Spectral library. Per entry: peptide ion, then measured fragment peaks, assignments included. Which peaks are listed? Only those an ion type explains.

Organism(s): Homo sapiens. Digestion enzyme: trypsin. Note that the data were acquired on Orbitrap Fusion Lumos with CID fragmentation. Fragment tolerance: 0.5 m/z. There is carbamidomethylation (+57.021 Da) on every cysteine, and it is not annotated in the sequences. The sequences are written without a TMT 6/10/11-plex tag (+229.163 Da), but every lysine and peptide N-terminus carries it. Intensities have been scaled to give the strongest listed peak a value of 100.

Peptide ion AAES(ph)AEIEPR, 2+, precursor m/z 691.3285
255.1 (I=8) y2-NH3;
272.1 (I=63) y2;
401.1 (I=9) y3;
501.3 (I=14) b3;
514.2 (I=31) y4;
570.3 (I=18) b4-H3PO4;
682.3 (I=25) p-H2O^2;
714.3 (I=15) y6;
770.3 (I=27) b6-H3PO4;
783.5 (I=11) y7-H3PO4;
883.3 (I=14) b7-H3PO4;
981.4 (I=16) b7;
983.3 (I=9) y9-H3PO4;
1012.3 (I=100) b8-H3PO4;
1110.4 (I=25) b8
ID confidence: 0.99